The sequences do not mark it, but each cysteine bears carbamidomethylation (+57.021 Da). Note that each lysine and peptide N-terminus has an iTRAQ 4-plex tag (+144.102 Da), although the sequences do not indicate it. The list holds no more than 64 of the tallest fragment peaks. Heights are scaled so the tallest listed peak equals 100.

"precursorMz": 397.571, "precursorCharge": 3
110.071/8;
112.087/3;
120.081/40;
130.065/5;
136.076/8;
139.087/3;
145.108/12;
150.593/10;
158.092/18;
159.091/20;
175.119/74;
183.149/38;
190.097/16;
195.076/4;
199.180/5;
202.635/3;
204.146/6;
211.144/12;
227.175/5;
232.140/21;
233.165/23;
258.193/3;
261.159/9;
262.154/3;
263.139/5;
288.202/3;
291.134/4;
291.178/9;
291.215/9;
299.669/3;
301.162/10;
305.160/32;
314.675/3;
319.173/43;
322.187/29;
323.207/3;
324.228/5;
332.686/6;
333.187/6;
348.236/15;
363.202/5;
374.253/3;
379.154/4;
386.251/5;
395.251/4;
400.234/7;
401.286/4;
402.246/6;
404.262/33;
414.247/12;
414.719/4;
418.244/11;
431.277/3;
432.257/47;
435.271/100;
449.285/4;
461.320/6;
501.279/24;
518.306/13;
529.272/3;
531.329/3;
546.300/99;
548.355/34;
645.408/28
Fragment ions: 175.119 = y1, 322.187 = y2, 435.271 = y3, 548.355 = y4, 645.408 = y5, 323.207 = y5^2+, 232.140 = b1, 319.173 = b2, 432.257 = b3, 546.300 = b4, 158.092 = y1-NH3, 305.160 = y2-NH3, 418.244 = y3-NH3, 531.329 = y4-NH3, 301.162 = b2-H2O, 414.247 = b3-H2O, 529.272 = b4-NH3, 204.146 = a1, 291.178 = a2, 404.262 = a3, 518.306 = a4, 183.149 = PI-CO internal, 199.180 = IL-CO internal, 211.144 = PI internal, 227.175 = IL internal, 233.165 = LF-CO internal, 261.159 = LF internal, 324.228 = PIL internal, 112.087 = Imm-R-NH3, 120.081 = Imm-F, 145.108 = whole tag
Candidates, best first: {"SSLNPILFR": "99%"}
Monoisotopic mass: 1189.6941 Da | Share of listed intensity explained: 78% | Cleavages seen: 8 of 8 | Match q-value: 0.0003 | Taxon: Mus musculus | Measured neutral mass: 1189.691 Da

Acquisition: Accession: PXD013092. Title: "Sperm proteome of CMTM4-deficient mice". Biological source: Mus musculus. Sample details: material: sperm; itraq mix: Cmtm4 knockout and wild type. Protein digestion was performed with trypsin. Spectrometer: Q Exactive.